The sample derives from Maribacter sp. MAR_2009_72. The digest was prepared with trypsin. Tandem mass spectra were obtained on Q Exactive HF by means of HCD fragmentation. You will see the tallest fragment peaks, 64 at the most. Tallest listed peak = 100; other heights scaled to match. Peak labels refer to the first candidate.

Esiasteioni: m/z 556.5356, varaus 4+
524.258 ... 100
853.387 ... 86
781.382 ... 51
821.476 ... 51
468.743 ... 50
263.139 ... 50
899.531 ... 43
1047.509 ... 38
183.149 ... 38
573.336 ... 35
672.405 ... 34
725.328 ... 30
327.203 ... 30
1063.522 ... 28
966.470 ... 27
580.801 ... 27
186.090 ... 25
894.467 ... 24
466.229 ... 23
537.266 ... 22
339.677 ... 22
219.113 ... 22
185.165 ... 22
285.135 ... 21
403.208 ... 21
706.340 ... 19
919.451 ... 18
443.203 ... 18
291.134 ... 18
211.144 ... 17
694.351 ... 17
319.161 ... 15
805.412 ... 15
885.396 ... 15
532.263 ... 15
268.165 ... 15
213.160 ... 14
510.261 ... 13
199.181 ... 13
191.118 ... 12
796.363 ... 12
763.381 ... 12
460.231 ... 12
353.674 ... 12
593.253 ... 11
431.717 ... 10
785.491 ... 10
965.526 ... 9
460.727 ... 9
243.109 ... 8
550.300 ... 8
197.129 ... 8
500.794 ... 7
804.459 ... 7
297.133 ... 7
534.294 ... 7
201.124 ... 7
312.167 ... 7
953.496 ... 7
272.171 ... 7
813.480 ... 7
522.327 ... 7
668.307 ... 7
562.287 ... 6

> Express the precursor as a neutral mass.
2222.113 Da, where the mass equals 4 times (m/z − 1.00728).

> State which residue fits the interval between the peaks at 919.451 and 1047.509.
The gap comes to 128.058. The residue that fits is glutamine (Q), residue mass 128.059.

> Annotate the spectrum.
y3 319.161
y4 466.229
y5 537.266
y6 668.307
y7 725.328
y8 796.363
y9 853.387
y10 966.470
y11 1063.522
y11++ 532.263
b2 285.135
b6 593.253
b6++ 297.133
b7 706.340
b7++ 353.674
b8 805.412
b8++ 403.208
b9++ 431.717
b10 919.451
b10++ 460.231
b11 1047.509
b11++ 524.258
b12++ 580.801
internal IP-CO 183.149
internal IV-CO 185.165
internal AF-CO 191.118
internal IP 211.144
internal IV 213.160
internal AF 219.113
internal GGQ 243.109
internal PLG 268.165
internal GIVG 327.203

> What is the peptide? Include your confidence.
FHGGHGIVGGQIPLGAGMAFGDK
Estimated confidence: near certain

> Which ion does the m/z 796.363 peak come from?
m/z 796.363: y8, the last 8 residues (AGMAFGDK), charge 1+.